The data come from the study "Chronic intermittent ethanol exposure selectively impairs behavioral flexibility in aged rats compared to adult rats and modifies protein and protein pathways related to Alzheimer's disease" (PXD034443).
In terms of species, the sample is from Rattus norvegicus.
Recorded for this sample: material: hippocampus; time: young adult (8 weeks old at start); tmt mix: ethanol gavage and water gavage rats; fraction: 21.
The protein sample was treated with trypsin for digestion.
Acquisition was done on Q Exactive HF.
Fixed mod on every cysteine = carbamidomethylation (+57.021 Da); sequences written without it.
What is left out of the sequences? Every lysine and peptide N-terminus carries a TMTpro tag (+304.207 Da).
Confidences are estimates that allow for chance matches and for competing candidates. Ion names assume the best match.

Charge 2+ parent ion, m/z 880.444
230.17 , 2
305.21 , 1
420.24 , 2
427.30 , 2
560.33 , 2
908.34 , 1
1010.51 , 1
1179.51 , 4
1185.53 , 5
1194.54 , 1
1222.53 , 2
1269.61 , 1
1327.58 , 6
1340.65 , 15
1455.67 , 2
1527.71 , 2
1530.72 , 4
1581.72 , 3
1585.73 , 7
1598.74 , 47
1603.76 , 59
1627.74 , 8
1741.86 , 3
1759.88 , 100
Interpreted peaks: 305.21: cleaved tag | 420.24: b1 | 1010.51: y6 | 1194.54: a8 | 1222.53: b8 | 1269.61: y8 | 1340.65: y9 | 1759.88: parent
ID: DAMQYASESK + a sodium ion in place of a proton (+21.982 Da) (site open), 0.40 or something else, 0.60